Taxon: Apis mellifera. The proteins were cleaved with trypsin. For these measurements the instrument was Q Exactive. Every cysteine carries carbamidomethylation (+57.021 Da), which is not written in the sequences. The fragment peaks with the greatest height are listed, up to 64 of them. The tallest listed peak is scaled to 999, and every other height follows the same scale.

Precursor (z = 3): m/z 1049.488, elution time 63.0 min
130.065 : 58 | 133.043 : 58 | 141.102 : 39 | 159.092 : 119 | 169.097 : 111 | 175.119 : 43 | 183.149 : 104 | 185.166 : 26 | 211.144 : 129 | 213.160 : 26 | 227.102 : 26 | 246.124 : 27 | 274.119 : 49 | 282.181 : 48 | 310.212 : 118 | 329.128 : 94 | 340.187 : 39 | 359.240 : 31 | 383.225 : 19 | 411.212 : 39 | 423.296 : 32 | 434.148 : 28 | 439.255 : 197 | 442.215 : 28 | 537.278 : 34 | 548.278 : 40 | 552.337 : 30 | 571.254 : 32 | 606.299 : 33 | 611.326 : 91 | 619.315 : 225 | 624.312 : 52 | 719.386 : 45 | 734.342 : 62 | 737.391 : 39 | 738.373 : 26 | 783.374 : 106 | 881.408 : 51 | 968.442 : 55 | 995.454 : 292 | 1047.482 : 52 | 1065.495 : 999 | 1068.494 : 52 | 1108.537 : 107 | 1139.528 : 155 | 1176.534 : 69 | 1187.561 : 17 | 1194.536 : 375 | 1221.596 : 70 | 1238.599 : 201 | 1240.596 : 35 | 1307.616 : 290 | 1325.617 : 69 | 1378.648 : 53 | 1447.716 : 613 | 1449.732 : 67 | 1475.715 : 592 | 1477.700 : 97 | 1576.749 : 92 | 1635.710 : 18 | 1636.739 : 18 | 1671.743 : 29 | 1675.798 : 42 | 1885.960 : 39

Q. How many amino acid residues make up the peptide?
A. Residue count: 29.

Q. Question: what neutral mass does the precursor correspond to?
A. Applying (m/z − 1.00728) × 3 yields 3145.442 Da.

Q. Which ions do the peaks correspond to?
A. 175.119 [y1], 548.278 [y5], 619.315 [y6], 734.342 [y7], 881.408 [y8], 968.442 [y9], 1065.495 [y10], 1194.536 [y11], 1307.616 [y12], 1378.648 [y13], 1475.715 [y14], 738.373 [y14(2+)], 537.278 [b5], 624.312 [b6], 737.391 [b7], 1068.494 [b10], 1139.528 [b11], 1238.599 [b12], 1325.617 [b13], 1671.743 [b15], 1047.482 [y10-H2O], 1176.534 [y11-H2O], 995.454 [y18-H2O(2+)], 606.299 [b6-H2O], 719.386 [b7-H2O], 141.102 [int. PA-CO], 169.097 [int. PA], 227.102 [int. EP], 246.124 [int. SW-CO], 274.119 [int. SW], 282.181 [int. PAI], 329.128 [int. CPA], 340.187 [int. IEP], 434.148 [int. SWC], 133.043 [imm(C(cam))], 159.092 [imm(W)]

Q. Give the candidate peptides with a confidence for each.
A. ITNAHSIGCNAVSWCPAIEPSFDASGTQR
Reliability: 0.99